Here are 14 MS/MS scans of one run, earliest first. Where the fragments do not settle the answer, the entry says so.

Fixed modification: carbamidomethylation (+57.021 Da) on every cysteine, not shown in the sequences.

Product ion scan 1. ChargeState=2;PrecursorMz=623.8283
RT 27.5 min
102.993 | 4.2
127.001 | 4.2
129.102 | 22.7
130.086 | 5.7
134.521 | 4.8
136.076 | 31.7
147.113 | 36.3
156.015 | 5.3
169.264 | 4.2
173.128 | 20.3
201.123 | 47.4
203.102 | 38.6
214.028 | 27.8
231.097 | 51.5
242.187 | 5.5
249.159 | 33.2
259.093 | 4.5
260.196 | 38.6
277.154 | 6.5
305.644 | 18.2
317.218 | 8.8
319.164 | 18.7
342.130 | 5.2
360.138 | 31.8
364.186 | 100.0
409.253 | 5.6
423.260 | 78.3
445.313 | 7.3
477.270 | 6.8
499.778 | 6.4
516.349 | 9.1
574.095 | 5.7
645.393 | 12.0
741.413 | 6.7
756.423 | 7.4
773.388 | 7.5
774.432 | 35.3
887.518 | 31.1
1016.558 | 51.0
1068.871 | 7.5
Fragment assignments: 147.113: y(1) | 317.218: y(2) | 445.313: y(3) | 516.349: y(4) | 645.393: y(5) | 774.432: y(6) | 887.518: y(7) | 1016.558: y(8) | 231.097: b(2) | 360.138: b(3) | 129.102: y(1)-H2O | 130.086: y(1)-NH3 | 756.423: y(6)-H2O | 499.778: y(8)-H2O^2 | 342.130: b(3)-H2O | 203.102: a(2)
Candidate: TEELEEAKK[+42.0106]K
Est. probability: 95%
Alternative assignments: TEELEEAK[+42.0106]KK 5%
Chemical formula: C53H91N13O21 | Neutral mass: 1245.642 Da

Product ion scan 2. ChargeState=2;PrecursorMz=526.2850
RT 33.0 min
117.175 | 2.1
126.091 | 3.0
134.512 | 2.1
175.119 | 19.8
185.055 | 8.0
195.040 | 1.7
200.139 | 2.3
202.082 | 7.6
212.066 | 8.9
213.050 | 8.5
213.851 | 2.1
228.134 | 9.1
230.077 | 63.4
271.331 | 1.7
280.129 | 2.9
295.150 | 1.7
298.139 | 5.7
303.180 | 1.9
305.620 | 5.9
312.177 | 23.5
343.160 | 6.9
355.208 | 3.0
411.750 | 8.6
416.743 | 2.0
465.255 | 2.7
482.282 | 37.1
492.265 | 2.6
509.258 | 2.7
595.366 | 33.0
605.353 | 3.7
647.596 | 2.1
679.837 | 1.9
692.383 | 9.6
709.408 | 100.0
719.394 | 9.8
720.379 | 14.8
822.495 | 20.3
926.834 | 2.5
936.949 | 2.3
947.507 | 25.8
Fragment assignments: 175.119: y(1) | 312.177: y(2) | 482.282: y(3) | 595.366: y(4) | 709.408: y(5) | 355.208: y(5)^2 | 822.495: y(6) | 411.750: y(6)^2 | 230.077: b(2) | 343.160: b(3) | 295.150: y(2)-NH3 | 465.255: y(3)-NH3 | 692.383: y(5)-NH3 | 212.066: b(2)-H2O | 213.050: b(2)-NH3 | 202.082: a(2) | 200.139: int. NI-CO | 228.134: int. NI | 126.091: imm(K(ac)-NH3)
Candidate: DNINLK[+42.0106]HR
Est. probability: 99%
Chemical formula: C44H74N16O14 | Neutral mass: 1050.555 Da

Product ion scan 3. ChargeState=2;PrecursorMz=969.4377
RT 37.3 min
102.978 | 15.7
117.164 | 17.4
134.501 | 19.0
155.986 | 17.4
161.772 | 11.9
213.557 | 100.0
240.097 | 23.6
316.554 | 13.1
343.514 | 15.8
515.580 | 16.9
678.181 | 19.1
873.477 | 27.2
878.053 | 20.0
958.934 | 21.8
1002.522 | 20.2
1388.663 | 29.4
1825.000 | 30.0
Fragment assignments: 873.477: y(7) | 1002.522: y(8) | 1388.663: y(11) | 240.097: b(2)-H2O
Candidate: EQYEEEQESK[+42.0106]AELQR
Est. probability: 60%
Neutral mass: 1936.861 Da

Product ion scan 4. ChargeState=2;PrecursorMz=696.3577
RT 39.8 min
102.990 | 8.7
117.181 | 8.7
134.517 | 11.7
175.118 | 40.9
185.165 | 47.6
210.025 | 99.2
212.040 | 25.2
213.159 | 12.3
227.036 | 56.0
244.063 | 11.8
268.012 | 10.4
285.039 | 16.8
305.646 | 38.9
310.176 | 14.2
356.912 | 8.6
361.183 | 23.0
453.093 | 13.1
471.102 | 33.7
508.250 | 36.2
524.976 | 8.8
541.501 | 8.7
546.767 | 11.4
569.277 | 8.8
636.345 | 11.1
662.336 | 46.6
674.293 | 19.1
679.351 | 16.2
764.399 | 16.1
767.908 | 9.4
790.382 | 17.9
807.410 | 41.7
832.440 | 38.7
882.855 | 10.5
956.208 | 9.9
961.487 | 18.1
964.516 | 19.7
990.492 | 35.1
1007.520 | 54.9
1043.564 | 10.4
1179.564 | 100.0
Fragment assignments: 175.118: y(1) | 662.336: y(6) | 832.440: y(7) | 961.487: y(8) | 546.767: y(9)^2 | 1179.564: y(10) | 213.159: b(2) | 185.165: a(2)
Candidate: VISMEK[+42.0106]GGNMKR
Est. probability: 98%
Chemical formula: C57H102N18O18S2 | Neutral mass: 1390.701 Da

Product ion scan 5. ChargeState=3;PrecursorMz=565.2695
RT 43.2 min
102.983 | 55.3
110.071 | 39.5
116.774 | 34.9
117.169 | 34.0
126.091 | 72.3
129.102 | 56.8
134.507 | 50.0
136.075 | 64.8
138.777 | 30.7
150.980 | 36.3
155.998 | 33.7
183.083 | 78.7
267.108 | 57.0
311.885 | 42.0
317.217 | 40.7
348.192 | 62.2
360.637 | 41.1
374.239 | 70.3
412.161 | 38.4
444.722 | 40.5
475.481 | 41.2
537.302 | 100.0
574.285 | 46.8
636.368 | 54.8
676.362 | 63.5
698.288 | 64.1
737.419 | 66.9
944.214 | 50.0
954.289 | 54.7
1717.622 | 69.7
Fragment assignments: 317.217: y(2) | 374.239: y(3) | 537.302: y(4) | 636.368: y(5) | 737.419: y(6) | 267.108: b(2) | 698.288: b(6) | 129.102: y(1)-H2O | 412.161: b(3)-H2O | 110.071: imm(H) | 126.091: imm(K(ac)-NH3) | 136.075: imm(Y)
Candidate: EHYPNGVCTVYGK[+42.0106]K
Est. probability: 95%
Chemical formula: C75H112N20O23S | Neutral mass: 1692.787 Da

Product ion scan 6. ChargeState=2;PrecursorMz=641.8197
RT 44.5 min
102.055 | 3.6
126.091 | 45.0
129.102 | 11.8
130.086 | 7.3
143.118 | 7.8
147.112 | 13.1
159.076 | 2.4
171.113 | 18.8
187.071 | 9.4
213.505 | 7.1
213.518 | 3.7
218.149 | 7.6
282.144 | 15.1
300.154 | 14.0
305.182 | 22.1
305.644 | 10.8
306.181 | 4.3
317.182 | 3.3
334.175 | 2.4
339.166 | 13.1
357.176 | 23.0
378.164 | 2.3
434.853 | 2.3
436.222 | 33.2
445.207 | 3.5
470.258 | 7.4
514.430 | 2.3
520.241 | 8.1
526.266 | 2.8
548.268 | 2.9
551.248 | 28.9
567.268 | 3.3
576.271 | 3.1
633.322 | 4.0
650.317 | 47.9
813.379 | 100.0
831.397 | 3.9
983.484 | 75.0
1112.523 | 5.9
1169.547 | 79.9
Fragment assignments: 147.112: y(1) | 218.149: y(2) | 305.182: y(3) | 436.222: y(4) | 551.248: y(5) | 650.317: y(6) | 813.379: y(7) | 983.484: y(8) | 1112.523: y(9) | 1169.547: y(10) | 171.113: b(2) | 300.154: b(3) | 470.258: b(4) | 633.322: b(5) | 129.102: y(1)-H2O | 130.086: y(1)-NH3 | 576.271: y(10)-H2O^2 | 282.144: b(3)-H2O | 143.118: a(2) | 159.076: int. SA | 187.071: int. GE | 306.181: int. K[+42.0106]Y-CO | 334.175: int. K[+42.0106]Y | 339.166: int. GEK[+42.0106]-H2O | 357.176: int. GEK[+42.0106] | 378.164: int. YVD | 520.241: int. GEK[+42.0106]Y | 548.268: int. K[+42.0106]YVD | 102.055: imm(E) | 126.091: imm(K(ac)-NH3)
Candidate: IGEK[+42.0106]YVDMSAK
Est. probability: 99%
Chemical formula: C56H91N13O19S | Neutral mass: 1281.625 Da

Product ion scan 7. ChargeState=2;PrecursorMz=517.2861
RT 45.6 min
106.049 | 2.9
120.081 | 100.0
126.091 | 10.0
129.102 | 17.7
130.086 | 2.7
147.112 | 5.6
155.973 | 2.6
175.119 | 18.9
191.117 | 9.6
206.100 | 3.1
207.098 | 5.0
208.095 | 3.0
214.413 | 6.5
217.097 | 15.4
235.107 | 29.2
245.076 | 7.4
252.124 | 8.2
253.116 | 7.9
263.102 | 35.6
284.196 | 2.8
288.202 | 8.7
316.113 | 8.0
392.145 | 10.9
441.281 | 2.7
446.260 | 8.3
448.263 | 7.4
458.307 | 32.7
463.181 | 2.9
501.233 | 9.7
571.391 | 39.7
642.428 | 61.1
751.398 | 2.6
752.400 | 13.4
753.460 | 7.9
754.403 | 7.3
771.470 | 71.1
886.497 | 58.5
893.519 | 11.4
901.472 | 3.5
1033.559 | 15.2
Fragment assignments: 175.119: y(1) | 288.202: y(2) | 458.307: y(3) | 571.391: y(4) | 642.428: y(5) | 771.470: y(6) | 886.497: y(7) | 263.102: b(2) | 392.145: b(3) | 463.181: b(4) | 441.281: y(3)-NH3 | 753.460: y(6)-H2O | 235.107: a(2) | 1033.559: p | 245.076: int. DE | 284.196: int. IK[+42.0106] | 316.113: int. DEA | 120.081: imm(F) | 126.091: imm(K(ac)-NH3)
Candidate: FDEAIK[+42.0106]LR
Est. probability: 99%
Chemical formula: C47H76N12O14 | Neutral mass: 1032.558 Da

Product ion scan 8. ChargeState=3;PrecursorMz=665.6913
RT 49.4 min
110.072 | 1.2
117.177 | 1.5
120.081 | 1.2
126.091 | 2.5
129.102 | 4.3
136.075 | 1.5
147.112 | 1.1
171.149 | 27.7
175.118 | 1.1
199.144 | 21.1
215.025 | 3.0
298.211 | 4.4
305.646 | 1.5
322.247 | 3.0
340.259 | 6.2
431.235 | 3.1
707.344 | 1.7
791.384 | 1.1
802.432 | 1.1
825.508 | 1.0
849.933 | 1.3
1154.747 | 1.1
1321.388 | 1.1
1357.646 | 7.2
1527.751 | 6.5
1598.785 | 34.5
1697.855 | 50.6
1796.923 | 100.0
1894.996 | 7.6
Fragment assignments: 175.118: y(1) | 431.235: y(3) | 707.344: y(5) | 1357.646: y(10) | 1527.751: y(11) | 1598.785: y(12) | 1697.855: y(13) | 1796.923: y(14) | 199.144: b(2) | 298.211: b(3) | 791.384: y(12)-NH3^2 | 171.149: a(2) | 120.081: imm(F) | 126.091: imm(K(ac)-NH3) | 136.075: imm(Y)
Candidate: VVVVAK[+42.0106]TTRYEFEQQR
Est. probability: 99%
Chemical formula: C89H143N25O27 | Neutral mass: 1994.052 Da

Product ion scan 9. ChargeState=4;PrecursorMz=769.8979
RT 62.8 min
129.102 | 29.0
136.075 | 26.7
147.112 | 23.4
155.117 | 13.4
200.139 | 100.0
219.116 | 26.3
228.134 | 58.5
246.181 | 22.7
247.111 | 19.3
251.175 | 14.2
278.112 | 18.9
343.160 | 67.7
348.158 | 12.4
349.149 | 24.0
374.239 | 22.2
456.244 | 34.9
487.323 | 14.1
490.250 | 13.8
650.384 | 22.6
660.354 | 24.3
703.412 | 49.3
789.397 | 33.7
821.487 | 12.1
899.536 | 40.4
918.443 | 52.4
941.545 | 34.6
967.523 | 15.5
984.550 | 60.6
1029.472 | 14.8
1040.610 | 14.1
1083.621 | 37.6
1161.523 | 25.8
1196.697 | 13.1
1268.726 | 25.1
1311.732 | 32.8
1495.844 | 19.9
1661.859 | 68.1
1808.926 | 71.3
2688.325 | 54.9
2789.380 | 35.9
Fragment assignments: 147.112: y(1) | 246.181: y(2) | 490.250: y(4) | 660.354: y(5) | 789.397: y(6) | 918.443: y(7) | 1161.523: y(9) | 278.112: b(2) | 349.149: b(3) | 703.412: b(6) | 899.536: b(8) | 129.102: y(1)-H2O | 1029.472: y(8)-NH3 | 343.160: int. VDQ | 456.244: int. LVDQ | 136.075: imm(Y)
Candidate: YNALKIPVPEDKYTALVDQEEK[+42.0106]EDVK
Est. probability: 90%
Chemical formula: C138H218N32O47 | Neutral mass: 3075.562 Da

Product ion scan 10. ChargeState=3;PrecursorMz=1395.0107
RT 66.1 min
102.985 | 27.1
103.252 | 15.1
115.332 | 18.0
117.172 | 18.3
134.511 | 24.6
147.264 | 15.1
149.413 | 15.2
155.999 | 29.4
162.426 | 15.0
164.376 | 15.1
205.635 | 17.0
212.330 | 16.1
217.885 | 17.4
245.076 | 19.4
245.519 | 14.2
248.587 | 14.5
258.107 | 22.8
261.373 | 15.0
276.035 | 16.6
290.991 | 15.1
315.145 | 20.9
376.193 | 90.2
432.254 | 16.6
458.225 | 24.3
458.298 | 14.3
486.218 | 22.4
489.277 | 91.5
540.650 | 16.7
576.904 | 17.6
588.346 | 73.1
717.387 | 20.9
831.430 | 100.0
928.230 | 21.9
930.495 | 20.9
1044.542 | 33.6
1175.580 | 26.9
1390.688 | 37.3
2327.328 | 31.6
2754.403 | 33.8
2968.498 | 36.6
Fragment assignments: 376.193: y(3) | 489.277: y(4) | 588.346: y(5) | 717.387: y(6) | 831.430: y(7) | 930.495: y(8) | 1044.542: y(9) | 1175.580: y(10) | 258.107: b(3) | 486.218: b(5) | 458.225: a(5) | 245.076: int. DE | 315.145: int. WQ
Candidate: AADEVAEGK[+42.0106]LNDHFPLVVWQTGSGTQTNMNVNEVISNR
Est. probability: 90%
Chemical formula: C179H280N52O62S | Neutral mass: 4182.010 Da

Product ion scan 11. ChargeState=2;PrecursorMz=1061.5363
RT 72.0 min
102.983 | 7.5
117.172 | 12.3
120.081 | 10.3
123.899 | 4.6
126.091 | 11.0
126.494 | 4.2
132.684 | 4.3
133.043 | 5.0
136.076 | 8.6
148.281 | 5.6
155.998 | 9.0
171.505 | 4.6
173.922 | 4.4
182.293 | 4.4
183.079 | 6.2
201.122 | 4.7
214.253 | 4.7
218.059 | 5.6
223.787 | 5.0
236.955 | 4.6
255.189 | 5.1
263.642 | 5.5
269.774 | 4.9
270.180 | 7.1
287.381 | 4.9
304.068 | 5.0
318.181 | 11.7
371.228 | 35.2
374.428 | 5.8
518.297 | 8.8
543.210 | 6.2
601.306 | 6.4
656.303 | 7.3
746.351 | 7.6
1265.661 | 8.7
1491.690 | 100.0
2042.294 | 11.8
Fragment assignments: 1491.690: y(14) | 746.351: y(14)^2 | 201.122: b(2) | 371.228: b(3) | 518.297: b(4) | 270.180: int. VK[+42.0106] | 318.181: int. K[+42.0106]F | 120.081: imm(F) | 126.091: imm(K(ac)-NH3)
Candidate: TVK[+42.0106]FIPGAALNSMTDMLDR
Est. probability: 60%
Neutral mass: 2121.058 Da

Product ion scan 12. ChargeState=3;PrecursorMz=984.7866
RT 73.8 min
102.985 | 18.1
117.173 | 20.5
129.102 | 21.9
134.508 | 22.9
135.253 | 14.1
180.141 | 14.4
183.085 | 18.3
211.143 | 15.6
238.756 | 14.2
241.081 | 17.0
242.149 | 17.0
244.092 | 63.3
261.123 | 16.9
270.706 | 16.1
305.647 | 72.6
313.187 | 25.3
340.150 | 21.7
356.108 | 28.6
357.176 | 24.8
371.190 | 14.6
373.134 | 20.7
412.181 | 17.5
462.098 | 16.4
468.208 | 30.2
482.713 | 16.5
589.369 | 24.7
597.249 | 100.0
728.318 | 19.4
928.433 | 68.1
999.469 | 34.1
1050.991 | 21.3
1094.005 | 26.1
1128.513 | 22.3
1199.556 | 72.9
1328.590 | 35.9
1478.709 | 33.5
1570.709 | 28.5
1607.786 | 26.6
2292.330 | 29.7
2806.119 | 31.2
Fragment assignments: 728.318: y(6) | 928.433: y(8) | 999.469: y(9) | 1128.513: y(10) | 1199.556: y(11) | 1328.590: y(12) | 1570.709: y(14) | 340.150: b(3) | 468.208: b(4) | 597.249: b(5) | 129.102: y(1)-H2O | 1478.709: b(13)-NH3 | 242.149: int. LQ | 244.092: int. DQ | 313.187: int. LQA | 357.176: int. IDQ | 371.190: int. ELQ | 373.134: int. DQE
Candidate: [-17.0265]-QIDQEK[+42.0106]SELQASLEEAEASLEHEEGK
Est. probability: 90%
Chemical formula: C123H194N32O52 | Neutral mass: 2951.338 Da

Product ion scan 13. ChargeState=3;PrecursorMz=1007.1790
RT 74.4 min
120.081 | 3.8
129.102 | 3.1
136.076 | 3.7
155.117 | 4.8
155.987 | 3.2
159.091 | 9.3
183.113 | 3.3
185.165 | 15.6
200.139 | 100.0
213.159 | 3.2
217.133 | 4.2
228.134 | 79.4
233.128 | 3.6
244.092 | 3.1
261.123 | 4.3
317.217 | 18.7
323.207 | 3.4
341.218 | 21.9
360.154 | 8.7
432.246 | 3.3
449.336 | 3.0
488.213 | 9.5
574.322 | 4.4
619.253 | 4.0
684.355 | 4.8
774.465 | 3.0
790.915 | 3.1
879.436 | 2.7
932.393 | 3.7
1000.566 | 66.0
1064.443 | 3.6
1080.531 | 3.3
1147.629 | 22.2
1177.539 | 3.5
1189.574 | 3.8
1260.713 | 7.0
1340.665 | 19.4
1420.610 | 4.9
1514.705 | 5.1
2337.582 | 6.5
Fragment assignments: 317.217: y(2) | 432.246: y(3) | 774.465: y(6) | 1000.566: y(8) | 1147.629: y(9) | 574.322: y(9)^2 | 1260.713: y(10) | 228.134: b(2) | 341.218: b(3) | 129.102: y(1)-H2O | 323.207: b(3)-H2O | 200.139: a(2) | 244.092: int. DQ | 360.154: int. PFD | 488.213: int. PFDQ | 619.253: int. PFDQM | 684.355: int. PETKLD | 120.081: imm(F)
Candidate: NIIPFDQMTIDDLNEIFPETKLDK[+42.0106]K
Est. probability: 90%
Chemical formula: C136H215N31O44S | Neutral mass: 3018.515 Da

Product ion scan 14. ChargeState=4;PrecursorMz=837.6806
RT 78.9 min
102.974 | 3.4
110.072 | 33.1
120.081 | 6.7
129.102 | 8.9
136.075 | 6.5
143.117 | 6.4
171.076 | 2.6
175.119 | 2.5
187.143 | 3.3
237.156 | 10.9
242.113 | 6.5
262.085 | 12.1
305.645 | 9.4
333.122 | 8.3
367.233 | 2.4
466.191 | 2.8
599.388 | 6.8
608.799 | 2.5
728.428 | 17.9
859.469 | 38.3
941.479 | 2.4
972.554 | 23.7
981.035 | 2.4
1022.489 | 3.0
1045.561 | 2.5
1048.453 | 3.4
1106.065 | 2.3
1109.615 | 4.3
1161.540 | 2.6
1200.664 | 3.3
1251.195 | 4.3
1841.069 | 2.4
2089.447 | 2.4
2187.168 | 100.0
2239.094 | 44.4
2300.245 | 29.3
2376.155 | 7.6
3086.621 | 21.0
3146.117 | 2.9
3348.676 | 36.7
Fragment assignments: 175.119: y(1) | 599.388: y(5) | 728.428: y(6) | 859.469: y(7) | 972.554: y(8) | 1109.615: y(9) | 981.035: y(16)^2 | 1045.561: y(17)^2 | 2187.168: y(18) | 2300.245: y(19) | 3086.621: y(26) | 262.085: b(2) | 333.122: b(3) | 1048.453: b(9) | 1161.540: b(10) | 2239.094: b(19) | 2376.155: b(20) | 466.191: b(8)-H2O^2 | 110.072: imm(H) | 136.075: imm(Y)
Candidate: TCAYTNHTVLPEALERWPVHLMETLLPR
Est. probability: 90%
Chemical formula: C150H235N41O42S2 | Neutral mass: 3346.693 Da

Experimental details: The sample was prepared from Mus musculus. Sample details: genotype: PABPN1 knockdown (shRNA); extract: acetyl-lysine peptide enrichment. The protease here was trypsin. The measurements were made on Q Exactive.